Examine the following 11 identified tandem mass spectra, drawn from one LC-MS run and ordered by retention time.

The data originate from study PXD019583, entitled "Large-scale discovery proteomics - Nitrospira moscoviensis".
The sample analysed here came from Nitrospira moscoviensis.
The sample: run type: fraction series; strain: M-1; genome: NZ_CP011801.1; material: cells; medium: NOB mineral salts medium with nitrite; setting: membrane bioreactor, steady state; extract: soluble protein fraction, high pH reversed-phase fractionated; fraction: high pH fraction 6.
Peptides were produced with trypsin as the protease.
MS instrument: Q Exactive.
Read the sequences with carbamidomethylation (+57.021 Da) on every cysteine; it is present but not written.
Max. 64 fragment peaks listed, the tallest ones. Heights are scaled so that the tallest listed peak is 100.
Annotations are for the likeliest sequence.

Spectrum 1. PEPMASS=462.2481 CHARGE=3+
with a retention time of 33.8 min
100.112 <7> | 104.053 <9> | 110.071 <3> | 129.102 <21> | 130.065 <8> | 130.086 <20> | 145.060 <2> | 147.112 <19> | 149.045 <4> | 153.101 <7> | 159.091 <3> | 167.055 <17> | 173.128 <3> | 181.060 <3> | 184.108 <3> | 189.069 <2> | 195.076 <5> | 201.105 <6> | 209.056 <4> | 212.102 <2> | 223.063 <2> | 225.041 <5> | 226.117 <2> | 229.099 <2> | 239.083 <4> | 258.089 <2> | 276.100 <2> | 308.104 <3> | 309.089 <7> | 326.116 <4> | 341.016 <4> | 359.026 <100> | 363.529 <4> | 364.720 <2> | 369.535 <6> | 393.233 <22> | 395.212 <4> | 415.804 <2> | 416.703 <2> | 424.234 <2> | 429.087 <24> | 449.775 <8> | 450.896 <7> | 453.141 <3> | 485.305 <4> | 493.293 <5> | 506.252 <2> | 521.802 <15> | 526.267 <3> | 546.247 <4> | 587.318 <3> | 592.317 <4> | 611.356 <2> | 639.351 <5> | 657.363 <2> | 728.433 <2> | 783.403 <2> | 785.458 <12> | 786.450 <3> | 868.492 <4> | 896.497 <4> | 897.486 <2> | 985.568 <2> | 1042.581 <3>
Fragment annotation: y1 +K = 147.11; y5 = 485.31; y7 +SR = 728.43; y7++ = 364.72; y8 +G = 785.46; y8++ = 393.23; y9++ +L = 449.78; y10 +S = 985.57; y10++ = 493.29; y11 +G = 1042.58; y11++ = 521.80; y12++ +M = 587.32; y13+++ +P = 424.23; b2 +NP = 212.10; y1-H2O = 129.10; y1-NH3 = 130.09; b2-NH3 = 195.08; b3-NH3 = 326.12; a2 = 184.11; int(PGA) = 226.12; int(MGS-H2O) = 258.09; int(MGS) = 276.10; imm M = 104.05
Interpretation: NPMGSLGSRPGALK [99%]
Modified residues: none | Monoisotopic mass: 1383.7293 Da | Mass error: -4.9 ppm | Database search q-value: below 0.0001 | Protein match: RNA polymerase, sigma-54 (Sigma N) factor (rpoN, A0A0K2G9L8) | Position in protein: 220-233 | Measured neutral mass: 1383.722 Da

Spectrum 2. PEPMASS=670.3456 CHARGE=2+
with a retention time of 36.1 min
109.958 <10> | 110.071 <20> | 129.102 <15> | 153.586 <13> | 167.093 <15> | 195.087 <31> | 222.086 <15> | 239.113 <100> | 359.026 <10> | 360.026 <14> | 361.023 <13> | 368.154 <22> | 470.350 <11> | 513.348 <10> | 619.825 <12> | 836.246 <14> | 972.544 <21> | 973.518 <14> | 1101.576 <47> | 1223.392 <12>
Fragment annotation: y4 = 513.35; y7 +SWW = 972.54; y8 +E = 1101.58; y9++ +H = 619.83; b2 +TH = 239.11; b3 +E = 368.15; y1-H2O = 129.10; imm H = 110.07
Interpretation: THESWWRPIK [90%]
Modified residues: none | Monoisotopic mass: 1338.6833 Da | Mass error: -5.0 ppm | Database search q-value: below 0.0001 | Protein match: dTDP-glucose 4,6-dehydratase (rmlB, A0A0K2GGY4) | Position in protein: 308-317 | Measured neutral mass: 1338.677 Da

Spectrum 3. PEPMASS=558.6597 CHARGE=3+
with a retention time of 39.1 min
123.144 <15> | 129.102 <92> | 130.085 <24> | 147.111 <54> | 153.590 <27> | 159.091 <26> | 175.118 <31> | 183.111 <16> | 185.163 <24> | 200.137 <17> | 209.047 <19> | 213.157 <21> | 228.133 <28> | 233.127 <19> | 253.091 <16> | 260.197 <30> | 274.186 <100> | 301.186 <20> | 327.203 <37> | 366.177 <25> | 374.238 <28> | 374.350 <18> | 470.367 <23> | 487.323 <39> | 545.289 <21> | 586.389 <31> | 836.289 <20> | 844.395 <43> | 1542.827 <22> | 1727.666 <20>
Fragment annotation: y1 +K = 147.11; y2 +I = 260.20; y3 +N = 374.24; y4 +L = 487.32; y5 +V = 586.39; b3 +LDH = 366.18; y1-H2O = 129.10; y1-NH3 = 130.09; int(NLV) = 327.20
Interpretation: LDHKPAAQNLVLNIK [90%]
Modified residues: none | Monoisotopic mass: 1672.9624 Da | Mass error: -3.1 ppm | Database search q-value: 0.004 | Protein match: Radical SAM (Modular protein) (NITMOv2_0404, A0A0K2G7C9) | Position in protein: 518-532 | Measured neutral mass: 1672.957 Da

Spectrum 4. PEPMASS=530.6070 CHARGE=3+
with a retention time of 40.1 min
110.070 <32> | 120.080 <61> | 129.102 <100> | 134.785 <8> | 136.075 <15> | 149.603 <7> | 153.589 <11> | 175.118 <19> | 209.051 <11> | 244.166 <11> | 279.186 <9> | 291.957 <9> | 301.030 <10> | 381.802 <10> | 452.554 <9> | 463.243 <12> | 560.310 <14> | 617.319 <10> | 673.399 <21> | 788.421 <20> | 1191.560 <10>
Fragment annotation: y1 +R = 175.12; y5 = 560.31; y6 +L = 673.40; y7 +D = 788.42; y8++ +H = 463.24; imm H = 110.07; imm F = 120.08
Interpretation: FKELM[+15.9949]HDLSNIAR [90%]
Modified residues: oxidation on M5 | Monoisotopic mass: 1588.8032 Da | Mass error: -2.5 ppm | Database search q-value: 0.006 | Protein match: Phospho-2-dehydro-3-deoxyheptonate aldolase (aroF, A0A0K2G860) | Position in protein: 319-331 | Measured neutral mass: 1588.799 Da

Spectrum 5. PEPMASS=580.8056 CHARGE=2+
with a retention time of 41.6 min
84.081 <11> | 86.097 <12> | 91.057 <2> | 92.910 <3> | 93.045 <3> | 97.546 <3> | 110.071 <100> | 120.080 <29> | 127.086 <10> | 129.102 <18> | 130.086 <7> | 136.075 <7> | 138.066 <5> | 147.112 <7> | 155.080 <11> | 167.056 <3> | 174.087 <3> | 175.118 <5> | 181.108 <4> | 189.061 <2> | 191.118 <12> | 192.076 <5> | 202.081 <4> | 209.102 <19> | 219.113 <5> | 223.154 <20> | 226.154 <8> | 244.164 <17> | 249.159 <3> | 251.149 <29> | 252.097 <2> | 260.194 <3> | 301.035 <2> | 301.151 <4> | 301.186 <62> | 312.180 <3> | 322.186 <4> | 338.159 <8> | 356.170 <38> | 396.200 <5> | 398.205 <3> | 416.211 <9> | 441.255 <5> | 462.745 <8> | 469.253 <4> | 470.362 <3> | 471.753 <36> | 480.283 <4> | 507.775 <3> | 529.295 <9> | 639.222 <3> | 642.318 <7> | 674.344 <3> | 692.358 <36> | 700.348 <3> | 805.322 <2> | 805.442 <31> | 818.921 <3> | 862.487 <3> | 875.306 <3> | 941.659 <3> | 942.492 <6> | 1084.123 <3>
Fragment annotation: y1 +K = 147.11; y2 +P = 244.16; y3 +G = 301.19; y4 +D = 416.21; y5 +L = 529.30; y6 +Y = 692.36; y7 +L = 805.44; y8 +H = 942.49; y8++ = 471.75; b2 +FA = 219.11; b3 +H = 356.17; b4 +L = 469.25; y1-H2O = 129.10; y1-NH3 = 130.09; y2-H2O = 226.15; y4-H2O = 398.21; y6-H2O = 674.34; y8-H2O++ = 462.75; b3-H2O = 338.16; a2 = 191.12; a4 = 441.26; int(GP-CO) = 127.09; int(GP) = 155.08; int(AH-CO) = 181.11; int(AH) = 209.10; int(HL-CO) = 223.15; int(HL) = 251.15; int(AHL) = 322.19; imm K-NH3 = 84.08; imm L/I = 86.10; imm H = 110.07; imm F = 120.08; imm Y = 136.08
Interpretation: FAHLYLDGPK [99%]
Modified residues: none | Monoisotopic mass: 1159.6026 Da | Mass error: -5.1 ppm | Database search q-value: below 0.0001 | Protein match: Valine--tRNA ligase (valS, A0A0K2GDE5) | Position in protein: 616-625 | Measured neutral mass: 1159.597 Da

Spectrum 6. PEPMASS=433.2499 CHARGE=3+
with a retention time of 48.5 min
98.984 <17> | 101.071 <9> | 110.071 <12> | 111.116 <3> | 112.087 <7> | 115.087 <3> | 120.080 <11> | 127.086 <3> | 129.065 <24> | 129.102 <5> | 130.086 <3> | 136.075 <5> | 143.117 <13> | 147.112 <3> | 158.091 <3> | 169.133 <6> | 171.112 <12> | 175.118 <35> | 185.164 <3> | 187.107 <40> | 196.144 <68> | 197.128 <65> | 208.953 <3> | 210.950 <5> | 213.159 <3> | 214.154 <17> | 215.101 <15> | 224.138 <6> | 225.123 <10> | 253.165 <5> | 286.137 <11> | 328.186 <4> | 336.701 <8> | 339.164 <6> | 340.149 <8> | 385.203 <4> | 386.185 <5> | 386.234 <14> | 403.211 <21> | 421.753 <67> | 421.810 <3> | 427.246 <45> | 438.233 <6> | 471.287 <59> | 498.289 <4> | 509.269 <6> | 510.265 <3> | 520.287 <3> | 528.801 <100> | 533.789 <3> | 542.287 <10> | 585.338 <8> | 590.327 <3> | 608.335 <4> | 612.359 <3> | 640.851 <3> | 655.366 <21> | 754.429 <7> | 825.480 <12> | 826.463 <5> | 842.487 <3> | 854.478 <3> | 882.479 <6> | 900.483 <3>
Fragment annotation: y1 +R = 175.12; y3 +PM = 403.21; y5++ +LR = 336.70; y6++ +V = 386.23; y7++ +A = 421.75; y8++ +V = 471.29; y9++ +D = 528.80; y10++ +I = 585.34; y1-NH3 = 158.09; y3-NH3 = 386.19; y4-NH3 = 542.29; y5-NH3 = 655.37; y5-NH3++ = 328.19; y6-NH3 = 754.43; y7-NH3 = 825.48; y9-NH3++ = 520.29; b2-H2O = 224.14; b2-NH3 = 225.12; b3-H2O = 339.16; b3-NH3 = 340.15; b4-H2O = 438.23; b5-H2O = 509.27; b6-H2O = 608.34; a1 = 101.07; a2 = 214.15; precursor-H2O+++ = 427.25; int(VA-CO) = 143.12; int(VA) = 171.11; int(VL-CO) = 185.16; int(DV-CO) = 187.11; int(VL) = 213.16; int(DV) = 215.10; int(DVA) = 286.14; int(DVAV) = 385.20; imm R-NH3 = 112.09
Interpretation: QIDVAVLRPMR [99%]
Modified residues: none | Monoisotopic mass: 1296.7336 Da | Mass error: -4.4 ppm | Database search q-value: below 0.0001 | Protein match: Uncharacterized protein (NITMOv2_0744, A0A0K2G8B8) | Position in protein: 115-125 | Measured neutral mass: 1296.728 Da

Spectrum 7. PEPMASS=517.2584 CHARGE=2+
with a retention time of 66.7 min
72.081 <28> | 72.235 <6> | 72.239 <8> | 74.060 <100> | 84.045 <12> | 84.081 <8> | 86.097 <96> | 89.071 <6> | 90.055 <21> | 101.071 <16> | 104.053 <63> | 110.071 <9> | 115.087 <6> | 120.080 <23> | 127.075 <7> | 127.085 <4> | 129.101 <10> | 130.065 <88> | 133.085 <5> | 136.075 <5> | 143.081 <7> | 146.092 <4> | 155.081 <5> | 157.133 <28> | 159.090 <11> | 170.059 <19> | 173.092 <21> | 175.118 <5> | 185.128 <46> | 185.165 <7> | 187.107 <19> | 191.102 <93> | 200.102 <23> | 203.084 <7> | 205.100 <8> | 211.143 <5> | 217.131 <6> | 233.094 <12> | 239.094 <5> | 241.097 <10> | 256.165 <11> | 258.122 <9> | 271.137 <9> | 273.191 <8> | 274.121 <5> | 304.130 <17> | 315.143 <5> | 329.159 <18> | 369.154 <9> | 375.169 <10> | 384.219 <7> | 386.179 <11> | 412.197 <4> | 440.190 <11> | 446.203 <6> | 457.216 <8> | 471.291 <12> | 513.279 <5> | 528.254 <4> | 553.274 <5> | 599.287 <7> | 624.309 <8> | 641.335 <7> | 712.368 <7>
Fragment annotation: y1 +A = 90.06; y2 +T = 191.10; b2 +LA = 185.13; b3 +A = 256.17; b4 +Q = 384.22; b6 +WA = 641.34; b7 +A = 712.37; y2-H2O = 173.09; y3-H2O = 304.13; y4-H2O = 375.17; y5-H2O = 446.20; b5-NH3 = 553.27; b6-NH3 = 624.31; a2 = 157.13; int(AA-CO) = 115.09; int(AA) = 143.08; int(AQ) = 200.10; int(AM) = 203.08; int(MT-CO) = 205.10; int(MT) = 233.09; int(WA) = 258.12; int(AAQ) = 271.14; int(AAM) = 274.12; int(QW) = 315.14; int(WAA) = 329.16; int(AQW) = 386.18; int(AAQW) = 457.22; imm T = 74.06; imm Q-NH3 = 84.05; imm L/I = 86.10; imm Q = 101.07; imm M = 104.05; imm W = 159.09
Interpretation: LAAQWAAMTA [99%]
Modified residues: none | Monoisotopic mass: 1032.5063 Da | Mass error: -3.9 ppm | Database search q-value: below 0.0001 | Protein match: D-alanine aminotransferase (dat, A0A0K2GIU1) | Position in protein: 279-288 | Measured neutral mass: 1032.502 Da

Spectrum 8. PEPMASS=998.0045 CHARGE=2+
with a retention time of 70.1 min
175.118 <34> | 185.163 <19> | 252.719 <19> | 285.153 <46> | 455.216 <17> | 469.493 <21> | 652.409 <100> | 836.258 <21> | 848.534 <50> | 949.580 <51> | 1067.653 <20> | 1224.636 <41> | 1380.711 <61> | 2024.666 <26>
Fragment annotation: y1 +R = 175.12; y6 = 652.41; y8 +PV = 848.53; y9 +T = 949.58; y11 +CD = 1224.64; y13 +GV = 1380.71; b3 +GLN = 285.15
Interpretation: GLNMAQGVCDTPVPPAVIR [90%]
Modified residues: only the fixed ones | Monoisotopic mass: 1994.0078 Da | Mass error: -6.7 ppm | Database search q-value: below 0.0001 | Protein match: Aminotransferase (NITMOv2_4823, A0A0K2GJS5) | Position in protein: 29-47 | Measured neutral mass: 1993.994 Da

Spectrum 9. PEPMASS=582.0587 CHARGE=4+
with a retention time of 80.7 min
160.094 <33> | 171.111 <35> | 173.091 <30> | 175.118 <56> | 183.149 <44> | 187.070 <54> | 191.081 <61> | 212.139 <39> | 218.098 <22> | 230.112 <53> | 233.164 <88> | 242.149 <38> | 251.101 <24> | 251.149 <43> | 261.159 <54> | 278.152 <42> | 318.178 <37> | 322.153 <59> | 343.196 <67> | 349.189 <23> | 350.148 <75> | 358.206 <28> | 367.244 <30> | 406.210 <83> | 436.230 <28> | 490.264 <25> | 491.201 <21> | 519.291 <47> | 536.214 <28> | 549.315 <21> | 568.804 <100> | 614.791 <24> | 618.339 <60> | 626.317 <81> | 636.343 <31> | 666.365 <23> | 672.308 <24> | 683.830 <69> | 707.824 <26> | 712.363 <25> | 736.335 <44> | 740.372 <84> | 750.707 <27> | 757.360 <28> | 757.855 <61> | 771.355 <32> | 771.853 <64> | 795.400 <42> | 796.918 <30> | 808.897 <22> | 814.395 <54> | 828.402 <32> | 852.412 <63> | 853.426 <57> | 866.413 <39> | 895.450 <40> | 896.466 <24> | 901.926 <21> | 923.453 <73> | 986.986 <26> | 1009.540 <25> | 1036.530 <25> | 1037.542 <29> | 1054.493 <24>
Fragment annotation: y1 +R = 175.12; y9++ = 568.80; y10++ +D = 626.32; y11++ +D = 683.83; y12++ +L = 740.37; y13++ +L = 796.92; b2 +LH = 251.15; b4 +NA = 436.23; b5 +L = 549.32; b6 +S = 636.34; b6-H2O = 618.34
Interpretation: LHNALSPLLDDGYLEETLRR [99%]
Modified residues: none | Monoisotopic mass: 2324.2125 Da | Mass error: -2.9 ppm | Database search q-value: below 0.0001 | Protein match: Uncharacterized protein (NITMOv2_0503, A0A0K2G7W3) | Position in protein: 191-210 | Measured neutral mass: 2324.206 Da

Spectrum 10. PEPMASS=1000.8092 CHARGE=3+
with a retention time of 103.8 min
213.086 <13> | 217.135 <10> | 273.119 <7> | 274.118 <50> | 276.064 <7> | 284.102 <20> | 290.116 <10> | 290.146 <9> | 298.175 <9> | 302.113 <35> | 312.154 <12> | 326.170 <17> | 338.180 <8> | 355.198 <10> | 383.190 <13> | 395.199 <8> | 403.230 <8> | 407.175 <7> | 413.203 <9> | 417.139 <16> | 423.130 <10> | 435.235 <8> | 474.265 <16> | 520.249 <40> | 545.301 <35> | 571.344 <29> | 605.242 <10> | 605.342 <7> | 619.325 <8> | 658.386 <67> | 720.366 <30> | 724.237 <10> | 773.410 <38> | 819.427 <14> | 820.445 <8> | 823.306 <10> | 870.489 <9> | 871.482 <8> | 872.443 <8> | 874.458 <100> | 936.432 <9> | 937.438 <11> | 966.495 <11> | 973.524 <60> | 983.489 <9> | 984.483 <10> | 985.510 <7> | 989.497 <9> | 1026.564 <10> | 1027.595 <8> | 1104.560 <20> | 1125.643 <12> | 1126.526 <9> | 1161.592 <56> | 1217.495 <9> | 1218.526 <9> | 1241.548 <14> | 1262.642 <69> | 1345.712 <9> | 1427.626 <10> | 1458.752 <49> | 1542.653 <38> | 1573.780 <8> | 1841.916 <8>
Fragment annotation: y2 +DR = 290.15; y3 +L = 403.23; y4 +A = 474.27; y5 +A = 545.30; y6 +I = 658.39; y7 +D = 773.41; y8 +T = 874.46; y9 +V = 973.52; y10 +M = 1104.56; y11 +G = 1161.59; y12 +T = 1262.64; y14 +PV = 1458.75; y15 +D = 1573.78; y19++ = 989.50; b2 +DW = 302.11; b3 +D = 417.14; b5 +CF = 724.24; b6 +V = 823.31; b10 = 1217.50; b12 +PI = 1427.63; b13 +D = 1542.65; y2-NH3 = 273.12; b2-H2O = 284.10; a2 = 274.12; int(DP) = 213.09; int(DC) = 276.06; int(TGM) = 290.12; int(PVT) = 298.18; int(DPV) = 312.15; int(PID) = 326.17; int(TVH) = 338.18; int(PVTG) = 355.20; int(GPID) = 383.19; int(TVHG) = 395.20; int(CFV) = 407.18; int(DPVT) = 413.20; int(DCF) = 423.13
Interpretation: DWDCFVTVHGPIDPVTGMVTDIAALDR [99%]
Modified residues: only the fixed ones | Monoisotopic mass: 2999.4157 Da | Mass error: -3.3 ppm | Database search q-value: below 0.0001 | Protein match: 6-carboxy-5,6,7,8-tetrahydropterin synthase (NITMOv2_4338, A0A0K2GIL9) | Position in protein: 161-187 | Measured neutral mass: 2999.406 Da

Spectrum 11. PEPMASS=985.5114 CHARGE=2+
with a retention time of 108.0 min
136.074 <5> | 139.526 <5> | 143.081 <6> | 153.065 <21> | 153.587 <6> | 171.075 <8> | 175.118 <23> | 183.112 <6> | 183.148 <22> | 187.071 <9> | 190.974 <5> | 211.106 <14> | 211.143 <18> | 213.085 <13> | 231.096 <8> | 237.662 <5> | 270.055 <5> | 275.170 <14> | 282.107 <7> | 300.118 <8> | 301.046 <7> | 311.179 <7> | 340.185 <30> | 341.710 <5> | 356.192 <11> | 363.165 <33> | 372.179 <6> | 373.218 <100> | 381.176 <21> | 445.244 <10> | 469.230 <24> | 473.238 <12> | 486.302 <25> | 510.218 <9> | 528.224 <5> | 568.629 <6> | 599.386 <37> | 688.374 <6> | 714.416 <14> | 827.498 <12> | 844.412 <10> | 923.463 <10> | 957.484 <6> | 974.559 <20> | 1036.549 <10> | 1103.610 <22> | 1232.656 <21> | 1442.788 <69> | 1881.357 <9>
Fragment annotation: y1 +R = 175.12; y3 +PT = 373.22; y4 +L = 486.30; y5 +L = 599.39; y6 +D = 714.42; y7 +L = 827.50; y8 +F = 974.56; y9 +E = 1103.61; y10 +E = 1232.66; y12 +PL = 1442.79; b2 +[-17.0265]-QV = 211.11; b5 +STE = 528.22; y3-NH3 = 356.19; b4-H2O = 381.18; b5-H2O = 510.22; a2 = 183.11; int(PL-CO) = 183.15; int(PL) = 211.14; int(TE-H2O) = 213.09; int(TE) = 231.10; int(EPL) = 340.19; int(EPLE) = 469.23
Interpretation: [-17.0265]-QVSTEPLEEFLDLLPTR [90%]
Modified residues: cyclisation to pyroglutamate on the N-terminus | Monoisotopic mass: 1969.0044 Da | Mass error: +1.9 ppm | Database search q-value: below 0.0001 | Protein match: HD/PDEase domain-containing protein (NITMOv2_3545, A0A0K2GH56) | Position in protein: 420-436 | Measured neutral mass: 1969.008 Da